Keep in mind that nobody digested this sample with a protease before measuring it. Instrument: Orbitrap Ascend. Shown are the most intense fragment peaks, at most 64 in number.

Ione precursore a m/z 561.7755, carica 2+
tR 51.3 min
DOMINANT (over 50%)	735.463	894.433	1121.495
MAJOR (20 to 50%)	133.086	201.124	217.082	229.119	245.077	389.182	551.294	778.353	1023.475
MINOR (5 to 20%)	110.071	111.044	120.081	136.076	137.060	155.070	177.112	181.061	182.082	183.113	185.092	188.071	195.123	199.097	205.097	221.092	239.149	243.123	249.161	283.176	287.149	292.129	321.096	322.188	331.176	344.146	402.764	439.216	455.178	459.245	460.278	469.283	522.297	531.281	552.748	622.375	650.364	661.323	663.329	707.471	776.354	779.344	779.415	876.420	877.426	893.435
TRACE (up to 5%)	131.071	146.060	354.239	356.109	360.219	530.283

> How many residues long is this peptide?
9 amino acid residues.

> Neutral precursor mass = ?
M = (m/z − 1.00728) × 2 = 1121.536 Da.

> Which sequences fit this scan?
VEDEVTQRF
Posterior probability: 99%

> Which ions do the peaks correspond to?
- 322.188: y2
- 551.294: y4
- 650.364: y5
- 894.433: y7
- 1023.475: y8
- 229.119: b2
- 344.146: b3
- 876.420: y7-18
- 455.178: b4-18
- 201.124: a2
- 120.081: Imm-F
Probably mixed in: DEVDMAHRF [z=2] - b2 245.077, y3 459.245, y4 530.283, y5 661.323, y6 776.354